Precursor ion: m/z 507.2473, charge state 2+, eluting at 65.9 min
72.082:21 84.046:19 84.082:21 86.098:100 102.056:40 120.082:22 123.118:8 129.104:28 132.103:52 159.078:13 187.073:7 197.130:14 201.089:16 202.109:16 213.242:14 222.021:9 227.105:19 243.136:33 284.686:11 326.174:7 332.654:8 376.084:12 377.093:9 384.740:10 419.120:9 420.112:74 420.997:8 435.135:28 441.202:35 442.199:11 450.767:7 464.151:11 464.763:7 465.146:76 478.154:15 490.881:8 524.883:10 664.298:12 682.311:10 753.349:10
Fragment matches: 132.103 [y1] | 227.105 [b2] | 326.174 [b3] | 441.202 [b4] | 682.311 [b7] | 753.349 [b8] | 243.136 [y2-H2O] | 664.298 [b7-H2O] | 442.199 [internal PGSAE] | 72.082 [immonium V] | 84.046 [immonium E-H2O] | 86.098 [immonium L/I] | 102.056 [immonium E]
Proposed peptide: PEVDPGSAEL [almost certain, 99%]
Mods: none | Monoisotopic mass: 1012.4713 Da | Explained intensity: 44% | Bonds covered: 6 of 9 | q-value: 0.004 | From protein: Fatty acid synthase (FASN, P49327) | Protein positions: 1484-1493 | Species: Homo sapiens | Neutral mass: 1012.480 Da | Order not fixed by the main ion series: P1-E2, P5-S7

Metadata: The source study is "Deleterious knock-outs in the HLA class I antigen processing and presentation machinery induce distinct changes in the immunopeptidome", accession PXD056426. The sample derives from Homo sapiens. Sample details: strain: HAP1; material: cultured cells; extract: HLA class I immunopeptides (W6/32 immunoprecipitation). Digestion: none; peptides measured without protease treatment. Spectra were recorded on Q Exactive HF using HCD fragmentation.